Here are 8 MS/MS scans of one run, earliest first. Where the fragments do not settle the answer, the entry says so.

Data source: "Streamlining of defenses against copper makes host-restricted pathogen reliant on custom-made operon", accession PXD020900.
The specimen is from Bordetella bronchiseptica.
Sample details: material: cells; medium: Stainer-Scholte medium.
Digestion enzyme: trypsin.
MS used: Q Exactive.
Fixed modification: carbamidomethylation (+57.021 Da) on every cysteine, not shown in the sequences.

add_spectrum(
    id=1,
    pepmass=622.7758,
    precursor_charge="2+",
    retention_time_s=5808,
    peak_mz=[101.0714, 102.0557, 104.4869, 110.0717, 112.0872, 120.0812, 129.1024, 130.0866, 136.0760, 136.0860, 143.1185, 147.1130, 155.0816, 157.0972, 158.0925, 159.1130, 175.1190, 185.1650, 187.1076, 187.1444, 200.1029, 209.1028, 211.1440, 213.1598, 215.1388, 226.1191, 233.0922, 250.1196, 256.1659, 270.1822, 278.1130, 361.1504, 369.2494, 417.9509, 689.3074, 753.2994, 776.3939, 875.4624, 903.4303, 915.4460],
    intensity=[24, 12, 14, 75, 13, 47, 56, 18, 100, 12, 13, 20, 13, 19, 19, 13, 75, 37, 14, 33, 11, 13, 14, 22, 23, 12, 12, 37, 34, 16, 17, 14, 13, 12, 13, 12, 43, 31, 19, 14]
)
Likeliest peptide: NYTINDM(ox)MAR (prob. 65%) or NYTINDMM(ox)AR (prob. 25%)
The site of the modification is ambiguous.
Protein: Leucine--tRNA ligase (leuS, Q7WH33) | Location: 61-70 | Measured neutral mass: 1243.537 Da
Fragment ions for the leading candidate: 112.09 -> imm. R-NH3; 136.08 -> imm. Y; 158.09 -> y1-NH3+; 175.12 -> y1+; 250.12 -> a2+; 278.11 -> b2+; 361.15 -> b3-H2O+; 689.31 -> y6-CH4SO+; 753.30 -> y6+; 903.43 -> y8-CH4SO+
Likely co-fragmented peptide: VGVLVTQTAAER, 2+, precursor 622.36. Ions: 157.10 -> b2+; 256.17 -> b3+; 369.25 -> b4+; 776.39 -> y7+; 875.46 -> y8+

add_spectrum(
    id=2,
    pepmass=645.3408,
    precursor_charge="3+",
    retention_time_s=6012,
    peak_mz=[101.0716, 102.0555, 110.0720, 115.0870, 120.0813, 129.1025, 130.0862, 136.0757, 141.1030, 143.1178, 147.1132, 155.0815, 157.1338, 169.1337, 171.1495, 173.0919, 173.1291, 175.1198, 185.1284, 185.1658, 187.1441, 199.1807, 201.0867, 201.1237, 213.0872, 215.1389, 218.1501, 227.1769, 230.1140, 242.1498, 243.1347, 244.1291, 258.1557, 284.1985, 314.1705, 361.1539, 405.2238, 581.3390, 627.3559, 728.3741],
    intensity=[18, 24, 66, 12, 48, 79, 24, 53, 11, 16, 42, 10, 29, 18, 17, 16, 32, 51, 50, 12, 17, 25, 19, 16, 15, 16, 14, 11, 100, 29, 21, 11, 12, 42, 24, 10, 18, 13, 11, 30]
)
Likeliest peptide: TRFPPEPNGYLHIGHAK (prob. 90%)
Calculated monoisotopic mass: 1932.9959 Da | Cleavages seen: 5 of 16 | Protein: Glutamine--tRNA ligase (glnS, Q7WGA6) | Location: 54-70 | Measured neutral mass: 1933.001 Da
Fragment ions: 102.06 -> imm. E; 110.07 -> imm. H; 120.08 -> imm. F; 129.10 -> y1-H2O+; 130.09 -> y1-NH3+; 136.08 -> imm. Y; 147.11 -> y1+; 201.12 -> y2-NH3+; 218.15 -> y2+; 258.16 -> b2+; 405.22 -> b3+; 728.37 -> b6+

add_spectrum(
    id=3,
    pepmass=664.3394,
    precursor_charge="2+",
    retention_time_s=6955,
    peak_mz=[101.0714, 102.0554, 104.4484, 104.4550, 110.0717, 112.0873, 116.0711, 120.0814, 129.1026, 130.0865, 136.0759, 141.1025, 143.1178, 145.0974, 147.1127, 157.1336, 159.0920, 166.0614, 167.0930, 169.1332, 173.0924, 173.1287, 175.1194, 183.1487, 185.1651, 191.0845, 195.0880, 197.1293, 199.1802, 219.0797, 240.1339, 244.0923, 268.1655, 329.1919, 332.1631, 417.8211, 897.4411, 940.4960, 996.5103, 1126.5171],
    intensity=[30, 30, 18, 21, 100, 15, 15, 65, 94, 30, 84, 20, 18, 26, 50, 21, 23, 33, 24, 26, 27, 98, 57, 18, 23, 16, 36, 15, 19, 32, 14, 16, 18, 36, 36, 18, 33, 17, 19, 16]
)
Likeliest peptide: M(ox)ALVGGEPLDGPR (prob. 90%)
Calculated monoisotopic mass: 1326.6602 Da | Cleavages seen: 5 of 12 | Protein: Pirin family protein (L490_2766, A0ABR4RJF6) | Location: 244-256 | Measured neutral mass: 1326.664 Da
Fragment ions: 102.06 -> imm. E; 112.09 -> imm. R-NH3; 175.12 -> y1+; 191.08 -> a2+; 219.08 -> b2+; 268.17 -> b3-CH4SO+; 329.19 -> y3+; 332.16 -> b3+; 897.44 -> y9+; 996.51 -> y10+

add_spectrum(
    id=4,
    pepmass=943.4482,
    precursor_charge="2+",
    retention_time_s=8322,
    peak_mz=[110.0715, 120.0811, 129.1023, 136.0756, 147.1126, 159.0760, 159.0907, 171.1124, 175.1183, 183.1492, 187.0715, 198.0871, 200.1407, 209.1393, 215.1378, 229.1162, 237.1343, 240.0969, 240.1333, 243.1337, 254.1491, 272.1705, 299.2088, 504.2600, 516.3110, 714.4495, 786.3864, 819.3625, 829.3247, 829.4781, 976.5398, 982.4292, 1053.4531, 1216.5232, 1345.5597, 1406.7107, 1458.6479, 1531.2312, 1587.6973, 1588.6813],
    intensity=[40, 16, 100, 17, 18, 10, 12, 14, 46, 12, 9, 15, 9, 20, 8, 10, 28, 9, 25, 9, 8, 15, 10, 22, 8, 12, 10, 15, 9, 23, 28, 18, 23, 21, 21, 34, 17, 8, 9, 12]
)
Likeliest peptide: KAVELEYAYAEDTMPR (prob. 90%)
Calculated monoisotopic mass: 1884.8928 Da | Cleavages seen: 11 of 15 | Protein: Ribonucleoside-diphosphate reductase subunit beta (L490_4200, A0ABR4RJ56) | Location: 313-328 | Measured neutral mass: 1884.882 Da
Fragment ions: 136.08 -> imm. Y; 175.12 -> y1+; 200.14 -> b2+; 272.17 -> y2+; 299.21 -> b3+; 504.26 -> y4+; 819.36 -> y7+; 982.43 -> y8+; 1053.45 -> y9+; 1216.52 -> y10+; 1345.56 -> y11+; 1458.65 -> y12+; 1587.70 -> y13+

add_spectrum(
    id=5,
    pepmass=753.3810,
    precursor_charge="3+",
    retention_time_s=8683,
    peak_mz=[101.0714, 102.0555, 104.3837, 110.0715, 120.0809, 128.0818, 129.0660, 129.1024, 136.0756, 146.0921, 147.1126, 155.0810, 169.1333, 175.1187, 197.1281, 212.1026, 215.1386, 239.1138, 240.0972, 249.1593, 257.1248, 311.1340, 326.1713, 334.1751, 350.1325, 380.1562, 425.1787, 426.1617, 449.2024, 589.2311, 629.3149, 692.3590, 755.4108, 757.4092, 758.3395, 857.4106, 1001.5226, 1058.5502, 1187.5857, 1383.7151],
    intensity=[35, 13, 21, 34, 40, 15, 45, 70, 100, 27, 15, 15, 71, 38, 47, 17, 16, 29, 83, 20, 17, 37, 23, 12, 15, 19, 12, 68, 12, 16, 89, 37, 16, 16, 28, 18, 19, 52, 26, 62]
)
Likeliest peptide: QQADYIGVPVEGPFKPGHYR (prob. 90%)
Calculated monoisotopic mass: 2257.1280 Da | Cleavages seen: 8 of 19 | Protein: Adenosylhomocysteinase (ahcY, Q7WQX5) | Location: 452-471 | Measured neutral mass: 2257.121 Da
Fragment ions: 101.07 -> a1+; 102.06 -> imm. E; 110.07 -> imm. H; 120.08 -> imm. F; 136.08 -> imm. Y; 155.08 -> int(GP); 169.13 -> int(VP-CO); 175.12 -> y1+; 197.13 -> int(VP); 239.11 -> b2-H2O+; 240.10 -> b2-NH3+; 257.12 -> b2+; 311.13 -> b3-NH3+; 326.17 -> int(PVE); 334.18 -> int(YIG); 350.13 -> int(ADY); 425.18 -> b4-H2O+; 426.16 -> b4-NH3+; 449.20 -> int(DYIG); 629.31 -> y5+; 692.36 -> y12++; 757.41 -> y6+; 758.34 -> b7-H2O+; 857.41 -> b8-H2O+; 1001.52 -> y8+; 1058.55 -> y9+; 1187.59 -> y10+; 1383.72 -> y12+

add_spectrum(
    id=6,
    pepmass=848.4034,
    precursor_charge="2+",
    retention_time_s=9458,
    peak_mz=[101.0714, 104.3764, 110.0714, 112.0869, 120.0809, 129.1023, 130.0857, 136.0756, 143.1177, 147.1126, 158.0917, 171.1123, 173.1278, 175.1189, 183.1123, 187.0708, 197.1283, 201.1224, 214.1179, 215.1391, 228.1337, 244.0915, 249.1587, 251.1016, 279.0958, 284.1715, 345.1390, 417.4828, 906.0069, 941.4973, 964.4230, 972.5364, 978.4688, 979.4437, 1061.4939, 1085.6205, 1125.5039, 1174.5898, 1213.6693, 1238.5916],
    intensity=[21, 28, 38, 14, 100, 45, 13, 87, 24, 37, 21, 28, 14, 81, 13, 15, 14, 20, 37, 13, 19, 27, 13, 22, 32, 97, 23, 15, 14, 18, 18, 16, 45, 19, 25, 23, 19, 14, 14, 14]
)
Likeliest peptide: LSGEALM(ox)GEDAFGINR (prob. 90%)
Calculated monoisotopic mass: 1694.7934 Da | Cleavages seen: 5 of 15 | Protein: Uridylate kinase (pyrH, Q7WJ92) | Location: 13-28 | Measured neutral mass: 1694.792 Da
Fragment ions: 112.09 -> imm. R-NH3; 120.08 -> imm. F; 158.09 -> y1-NH3+; 173.13 -> a2+; 175.12 -> y1+; 183.11 -> b2-H2O+; 201.12 -> b2+; 345.14 -> int(SGEA); 978.47 -> y9+; 1125.50 -> y10+; 1174.59 -> y11-CH4SO+; 1238.59 -> y11+

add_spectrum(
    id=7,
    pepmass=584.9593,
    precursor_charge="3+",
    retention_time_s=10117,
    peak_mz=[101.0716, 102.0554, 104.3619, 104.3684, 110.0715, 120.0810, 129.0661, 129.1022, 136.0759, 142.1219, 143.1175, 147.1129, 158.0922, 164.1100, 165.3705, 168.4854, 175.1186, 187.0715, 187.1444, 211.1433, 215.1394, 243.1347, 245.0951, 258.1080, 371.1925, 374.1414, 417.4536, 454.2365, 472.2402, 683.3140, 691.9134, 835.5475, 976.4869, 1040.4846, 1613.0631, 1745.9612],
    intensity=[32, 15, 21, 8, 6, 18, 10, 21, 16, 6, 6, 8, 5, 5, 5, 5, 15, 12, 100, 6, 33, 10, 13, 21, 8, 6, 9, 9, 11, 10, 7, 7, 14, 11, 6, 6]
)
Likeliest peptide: TIAGEIQPM(ox)LCGTAFK (prob. 90%)
Calculated monoisotopic mass: 1751.8586 Da | Cleavages seen: 5 of 15 | Protein: Elongation factor G 1 (fusA1, Q7WRC7) | Location: 256-271 | Measured neutral mass: 1751.856 Da
Fragment ions: 101.07 -> imm. Q; 102.06 -> imm. E; 120.08 -> imm. F; 129.07 -> int(AG); 129.10 -> y1-H2O+; 147.11 -> y1+; 187.07 -> int(GE); 187.14 -> a2+; 215.14 -> b2+; 243.13 -> int(EI); 245.10 -> int(PM(ox)); 258.11 -> int(AGE); 371.19 -> int(EIQ); 472.24 -> b5+; 683.31 -> y6+; 976.49 -> y9-CH4SO+; 1040.48 -> y9+

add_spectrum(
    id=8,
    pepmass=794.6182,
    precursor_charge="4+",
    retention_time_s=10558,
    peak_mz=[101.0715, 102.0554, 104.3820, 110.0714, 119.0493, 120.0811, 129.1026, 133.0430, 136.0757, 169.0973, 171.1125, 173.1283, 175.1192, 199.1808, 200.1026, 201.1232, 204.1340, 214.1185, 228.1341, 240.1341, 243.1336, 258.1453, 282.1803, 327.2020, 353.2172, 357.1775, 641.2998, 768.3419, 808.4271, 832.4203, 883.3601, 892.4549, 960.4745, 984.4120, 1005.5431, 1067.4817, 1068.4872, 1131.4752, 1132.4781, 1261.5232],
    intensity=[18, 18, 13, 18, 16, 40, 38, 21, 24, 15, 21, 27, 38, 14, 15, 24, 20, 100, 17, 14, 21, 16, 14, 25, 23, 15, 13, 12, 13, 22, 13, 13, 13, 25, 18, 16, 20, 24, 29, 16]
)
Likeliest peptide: LGVTVEGELGCLGSLETM(ox)QGDKEDGHGADGK (prob. 60%) or other (prob. 40%)
Measured neutral mass: 3174.444 Da
Fragment ions: 101.07 -> imm. Q; 102.06 -> imm. E; 110.07 -> imm. H; 129.10 -> y1-H2O+; 133.04 -> imm. C(cam); 171.11 -> b2+; 204.13 -> y2+; 353.22 -> b4-H2O+; 641.30 -> y7+
Likely co-fragmented peptide: VNLEFTDM(ox)TDVMR, 2+, precursor 793.86. Ions: 175.12 -> y1+; 214.12 -> b2+; 327.20 -> b3+; 768.34 -> y6+; 883.36 -> y7+; 984.41 -> y8+; 1131.48 -> y9+